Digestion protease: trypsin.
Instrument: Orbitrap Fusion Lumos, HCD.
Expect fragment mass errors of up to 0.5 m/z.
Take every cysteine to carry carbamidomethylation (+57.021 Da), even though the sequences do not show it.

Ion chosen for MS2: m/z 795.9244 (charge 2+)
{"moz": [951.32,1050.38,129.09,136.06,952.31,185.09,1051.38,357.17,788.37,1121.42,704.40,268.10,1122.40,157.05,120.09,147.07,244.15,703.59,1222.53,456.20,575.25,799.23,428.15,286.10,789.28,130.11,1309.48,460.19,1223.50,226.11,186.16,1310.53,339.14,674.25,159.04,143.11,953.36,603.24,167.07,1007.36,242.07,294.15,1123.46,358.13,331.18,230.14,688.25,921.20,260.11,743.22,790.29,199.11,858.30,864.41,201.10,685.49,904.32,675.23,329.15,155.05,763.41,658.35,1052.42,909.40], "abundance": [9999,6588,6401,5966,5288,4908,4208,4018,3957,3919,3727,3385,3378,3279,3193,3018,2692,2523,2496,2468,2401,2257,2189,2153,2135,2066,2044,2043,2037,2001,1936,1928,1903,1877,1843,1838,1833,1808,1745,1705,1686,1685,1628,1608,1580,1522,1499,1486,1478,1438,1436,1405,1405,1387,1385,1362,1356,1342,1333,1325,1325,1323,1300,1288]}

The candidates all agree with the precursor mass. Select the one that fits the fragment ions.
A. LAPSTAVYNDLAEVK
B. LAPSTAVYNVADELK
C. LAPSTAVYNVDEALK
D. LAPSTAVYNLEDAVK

C, which is LAPSTAVYNVDEALK. Compare the matched b and y ions: 10 for A, 12 for B, 14 for C and 10 for D.

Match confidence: 99%
Assigned peaks:
y1-18: 129.09
Imm-Y: 136.06
y1: 147.07
a2: 157.05
b2-18: 167.07
b2: 185.09
y2-18: 242.07
y2: 260.11
y3: 331.18
y4: 460.19
y5: 575.25
y6: 674.25
y7: 788.37
y7 isotope: 789.28
y8: 951.32
y8 isotope: 952.31
y9: 1050.38
y9 isotope: 1051.38
y10: 1121.42
y10 isotope: 1122.40
y11: 1222.53
y11 isotope: 1223.50
y12: 1309.48
y12 isotope: 1310.53